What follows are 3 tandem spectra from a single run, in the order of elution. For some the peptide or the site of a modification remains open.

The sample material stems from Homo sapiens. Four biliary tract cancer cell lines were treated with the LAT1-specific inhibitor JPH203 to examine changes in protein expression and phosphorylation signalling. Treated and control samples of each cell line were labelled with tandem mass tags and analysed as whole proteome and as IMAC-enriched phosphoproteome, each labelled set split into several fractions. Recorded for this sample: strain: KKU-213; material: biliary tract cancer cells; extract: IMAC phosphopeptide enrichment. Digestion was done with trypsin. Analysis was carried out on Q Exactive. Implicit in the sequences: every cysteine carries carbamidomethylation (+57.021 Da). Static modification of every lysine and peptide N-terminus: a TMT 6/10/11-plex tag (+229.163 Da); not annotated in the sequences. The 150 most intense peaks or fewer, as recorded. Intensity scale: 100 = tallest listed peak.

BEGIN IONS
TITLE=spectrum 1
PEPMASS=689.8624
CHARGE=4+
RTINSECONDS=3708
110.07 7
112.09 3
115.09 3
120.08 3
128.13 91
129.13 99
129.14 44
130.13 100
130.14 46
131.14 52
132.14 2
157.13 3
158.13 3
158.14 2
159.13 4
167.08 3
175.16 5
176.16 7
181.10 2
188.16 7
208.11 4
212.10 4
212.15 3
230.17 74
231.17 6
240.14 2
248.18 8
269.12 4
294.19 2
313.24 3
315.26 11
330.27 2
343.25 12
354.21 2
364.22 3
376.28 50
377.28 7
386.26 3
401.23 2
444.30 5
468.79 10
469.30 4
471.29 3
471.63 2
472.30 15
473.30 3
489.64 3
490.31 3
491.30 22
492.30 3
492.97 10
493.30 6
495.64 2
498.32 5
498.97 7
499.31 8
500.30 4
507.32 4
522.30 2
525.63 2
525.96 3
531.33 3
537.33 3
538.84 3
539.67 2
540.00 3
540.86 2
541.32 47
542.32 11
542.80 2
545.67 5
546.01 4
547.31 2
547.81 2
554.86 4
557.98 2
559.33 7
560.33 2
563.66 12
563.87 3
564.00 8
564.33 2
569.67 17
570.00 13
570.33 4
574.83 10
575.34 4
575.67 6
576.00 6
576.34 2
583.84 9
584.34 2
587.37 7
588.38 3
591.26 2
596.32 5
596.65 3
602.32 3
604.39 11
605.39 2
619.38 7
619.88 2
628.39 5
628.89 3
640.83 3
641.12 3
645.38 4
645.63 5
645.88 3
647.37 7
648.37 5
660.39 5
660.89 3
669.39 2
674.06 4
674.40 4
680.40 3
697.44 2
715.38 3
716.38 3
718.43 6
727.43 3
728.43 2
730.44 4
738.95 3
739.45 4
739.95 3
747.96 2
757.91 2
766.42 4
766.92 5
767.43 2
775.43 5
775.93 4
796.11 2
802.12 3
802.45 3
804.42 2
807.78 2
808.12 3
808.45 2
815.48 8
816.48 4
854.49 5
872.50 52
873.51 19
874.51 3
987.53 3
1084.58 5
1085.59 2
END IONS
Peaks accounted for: 376.28 y1 +K, 491.30 y2 +D, 604.39 y3 +I, 718.43 y4 +N, 815.48 y5 +P, 872.50 y6 +G, 987.53 y7 +N(+0.98), 1084.58 y8 +P, 542.80 y8++, 343.25 b1 +I, 472.30 b2 +E, 547.31 b5++ +S(+79.97)PK, 854.49 y6-H2O, 541.32 b3-H3PO4, 498.32 b5-H3PO4++, 554.86 b6-H3PO4++, 619.38 b7-H3PO4++, 315.26 a1, 444.30 a2, 212.10 PN internal, 269.12 GPN internal, 697.44 PKLE internal, 112.09 imm R-NH3, 230.17 whole tag, 128.13 tag reporter, 129.13 tag reporter, 129.14 tag reporter, 130.13 tag reporter, 130.14 tag reporter, 131.14 tag reporter, 132.14 tag reporter isotope, 231.17 whole tag isotope, 377.28 y1 isotope, 473.30 b2 isotope, 492.30 y2 isotope, 542.32 b3-H3PO4 isotope, 547.81 b5++ isotope, 605.39 y3 isotope, 619.88 b7-H3PO4++ isotope, 816.48 y5 isotope, 873.51 y6 isotope, 874.51 y6 2nd isotope, 1085.59 y8 isotope
Plausible peptides: {"IES(+79.97)PKLERT(+79.97)PN(+0.98)GPNIDK": "90%"}
Modified residues: phosphorylation on S3, phosphorylation on T9 and deamidation on N11 | Backbone bonds with an ion: 11 of 16 | Protein match: Heat shock protein 105 kDa (HSPH1, Q92598) | Protein's organism: Homo sapiens | Measured neutral mass: 2755.420 Da | Residues whose order the peaks leave open: S3-K5, L6-T9

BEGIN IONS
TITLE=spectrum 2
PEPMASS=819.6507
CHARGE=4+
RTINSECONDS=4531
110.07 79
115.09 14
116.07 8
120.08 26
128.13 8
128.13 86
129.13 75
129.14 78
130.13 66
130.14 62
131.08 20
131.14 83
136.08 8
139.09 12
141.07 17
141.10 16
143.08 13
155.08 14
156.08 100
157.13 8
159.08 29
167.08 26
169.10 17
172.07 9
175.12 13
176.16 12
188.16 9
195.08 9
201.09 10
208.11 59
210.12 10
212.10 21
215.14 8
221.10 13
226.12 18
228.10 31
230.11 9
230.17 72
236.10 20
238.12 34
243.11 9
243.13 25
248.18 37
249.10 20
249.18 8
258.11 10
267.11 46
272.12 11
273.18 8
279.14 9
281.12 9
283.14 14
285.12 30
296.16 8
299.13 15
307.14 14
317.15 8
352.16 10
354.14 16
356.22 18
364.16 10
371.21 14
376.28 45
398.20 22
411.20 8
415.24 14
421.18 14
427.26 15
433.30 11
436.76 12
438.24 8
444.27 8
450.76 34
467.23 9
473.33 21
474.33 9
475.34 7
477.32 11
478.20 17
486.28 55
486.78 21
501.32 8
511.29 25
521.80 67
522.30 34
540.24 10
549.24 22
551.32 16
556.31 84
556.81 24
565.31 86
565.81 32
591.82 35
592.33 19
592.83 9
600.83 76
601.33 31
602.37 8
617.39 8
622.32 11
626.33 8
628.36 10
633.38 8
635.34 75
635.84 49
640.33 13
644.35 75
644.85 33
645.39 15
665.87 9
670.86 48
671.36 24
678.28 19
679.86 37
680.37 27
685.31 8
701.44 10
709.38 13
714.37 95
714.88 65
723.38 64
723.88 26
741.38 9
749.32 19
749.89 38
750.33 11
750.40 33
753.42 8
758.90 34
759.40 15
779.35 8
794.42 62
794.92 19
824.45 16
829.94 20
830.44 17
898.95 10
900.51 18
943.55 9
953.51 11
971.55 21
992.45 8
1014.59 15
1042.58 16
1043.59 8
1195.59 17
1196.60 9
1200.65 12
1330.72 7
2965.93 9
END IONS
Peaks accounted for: 156.08 y1 +H, 285.12 y2 +E, 398.20 y3 +L, 511.29 y4 +L, 640.33 y5 +E, 824.45 y7 +AL, 1195.59 y12, 645.39 b4, 415.24 b6++ +PS, 900.51 b7 +A, 450.76 b7++, 971.55 b8 +A, 486.28 b8++, 1042.58 b9 +A, 521.80 b9++, 565.31 b10++ +S, 1200.65 b11 +A, 600.83 b11++, 644.35 b12++ +S, 679.86 b13++ +A, 723.38 b14++ +S, 758.90 b15++ +A, 794.42 b16++ +A, 829.94 b17++ +A, 267.11 y2-H2O, 622.32 y5-H2O, 628.36 b4-NH3, 556.31 b10-H2O++, 591.82 b11-H2O++, 635.34 b12-H2O++, 670.86 b13-H2O++, 714.37 b14-H2O++, 749.89 b15-H2O++, 617.39 a4, 943.55 a8, 1014.59 a9, 115.09 AA-CO internal, 131.08 SA-CO internal, 141.07 SA-H2O internal, 141.10 AP-CO internal, 143.08 AA internal, 159.08 SA internal, 169.10 AP internal, 172.07 GGG internal, 201.09 AE internal, 212.10 SAA-H2O internal, 215.14 LE-CO internal, 226.12 PAG internal, 230.11 SAA internal, 243.11 AGGG internal, 243.13 LE internal, 258.11 GAE internal, 272.12 AEA internal, 283.14 PAGG internal, 317.15 ASAS internal, 356.22 LEL internal, 411.20 PAGGGA internal, 427.26 ALEL internal, 110.07 imm H, 230.17 whole tag, 128.13 tag reporter, 128.13 tag reporter, 129.13 tag reporter, 129.14 tag reporter, 130.13 tag reporter, 130.14 tag reporter, 131.14 tag reporter, 486.78 b8++ isotope, 522.30 b9++ isotope, 556.81 b10-H2O++ isotope, 565.81 b10++ isotope, 592.33 b11-H2O++ isotope, 592.83 b11-H2O++ 2nd isotope, 601.33 b11++ isotope, 635.84 b12-H2O++ isotope, 644.85 b12++ isotope, 671.36 b13-H2O++ isotope, 680.37 b13++ isotope, 714.88 b14-H2O++ isotope, 723.88 b14++ isotope, 750.40 b15-H2O++ isotope, 759.40 b15++ isotope, 794.92 b16++ isotope, 830.44 b17++ isotope, 1043.59 b9 isotope, 1196.60 y12 isotope
Plausible peptides: {"RSTAPSAAASASASAAASS(+79.97)PAGGGAEALELLEH": "80%", "RSTAPSAAASASASAAAS(+79.97)SPAGGGAEALELLEH": "15%"}
The doubt is over which residue is modified.
Protein match: Transcription intermediary factor 1-beta (TRIM28, Q13263) | Protein's organism: Homo sapiens | Measured neutral mass: 3274.574 Da

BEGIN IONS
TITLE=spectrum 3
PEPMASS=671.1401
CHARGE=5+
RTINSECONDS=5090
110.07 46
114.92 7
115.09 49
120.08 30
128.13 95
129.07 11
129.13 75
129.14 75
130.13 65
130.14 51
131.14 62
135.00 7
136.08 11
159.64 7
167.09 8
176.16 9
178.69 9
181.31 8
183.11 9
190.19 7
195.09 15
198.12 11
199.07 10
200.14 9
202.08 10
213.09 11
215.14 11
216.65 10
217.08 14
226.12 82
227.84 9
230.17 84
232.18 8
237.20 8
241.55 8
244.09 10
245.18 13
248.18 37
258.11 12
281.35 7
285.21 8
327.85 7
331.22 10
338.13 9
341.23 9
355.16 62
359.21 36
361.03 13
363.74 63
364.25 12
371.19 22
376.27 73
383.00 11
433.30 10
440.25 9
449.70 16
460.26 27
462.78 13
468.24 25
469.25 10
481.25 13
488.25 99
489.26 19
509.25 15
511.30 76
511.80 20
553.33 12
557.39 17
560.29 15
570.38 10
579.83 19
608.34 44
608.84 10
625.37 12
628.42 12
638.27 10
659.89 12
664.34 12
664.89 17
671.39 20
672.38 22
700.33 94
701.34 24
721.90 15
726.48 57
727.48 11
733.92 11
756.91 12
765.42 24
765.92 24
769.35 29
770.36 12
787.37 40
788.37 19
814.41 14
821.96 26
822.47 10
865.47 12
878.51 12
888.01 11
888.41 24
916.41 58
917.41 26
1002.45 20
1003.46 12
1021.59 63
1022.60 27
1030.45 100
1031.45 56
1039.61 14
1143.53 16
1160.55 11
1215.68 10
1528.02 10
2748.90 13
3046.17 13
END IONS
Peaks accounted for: 376.27 y1 +K, 726.48 y4 +PPR, 363.74 y4++, 560.29 y7++ +PES(+79.97), 814.41 y12++, 359.21 b1 +E, 488.25 b2 +E, 700.33 b4 +PD, 787.37 b5 +S, 916.41 b6 +E, 1030.45 b7 +N, 1143.53 b8 +I, 462.78 y6-H3PO4++, 1021.59 y7-H3PO4, 511.30 y7-H3PO4++, 579.83 y8-H3PO4++, 1215.68 y9-H3PO4, 608.34 y9-H3PO4++, 664.89 y10-H3PO4++, 721.90 y11-H3PO4++, 765.42 y12-H3PO4++, 821.96 y13-H3PO4++, 878.51 y14-H3PO4++, 769.35 b5-H2O, 331.22 a1, 460.26 a2, 888.41 a6, 1002.45 a7, 167.09 GH-CO internal, 195.09 GH internal, 198.12 PQ-CO internal, 199.07 SE-H2O internal, 202.08 SN internal, 213.09 PD internal, 217.08 SE internal, 226.12 PQ internal, 244.09 EN internal, 258.11 QE internal, 355.16 PQE internal, 371.19 QEL internal, 468.24 IPQE internal, 110.07 imm H, 230.17 whole tag, 128.13 tag reporter, 129.13 tag reporter, 129.14 tag reporter, 130.13 tag reporter, 130.14 tag reporter, 131.14 tag reporter, 364.25 y4++ isotope, 469.25 IPQE internal isotope, 489.26 b2 isotope, 511.80 y7-H3PO4++ isotope, 608.84 y9-H3PO4++ isotope, 701.34 b4 isotope, 727.48 y4 isotope, 765.92 y12-H3PO4++ isotope, 770.36 b5-H2O isotope, 788.37 b5 isotope, 822.47 y13-H3PO4++ isotope, 917.41 b6 isotope, 1003.46 a7 isotope, 1022.60 y7-H3PO4 isotope, 1031.45 b7 isotope
Plausible peptides: {"EEPDSENIPQELLSNLGHPES(+79.97)PPRK via the M+1 peak": "95%"}
Modified residues: phosphorylation on S21 | Backbone bonds with an ion: 11 of 24 | Protein match: S-phase kinase-associated protein 2 (SKP2, Q13309) | Protein's organism: Homo sapiens | Measured neutral mass: 3350.664 Da (M+1 peak) | Residues whose order the peaks leave open: P3-D4, P9-L13, S14-H18, P19-S21, P22-R24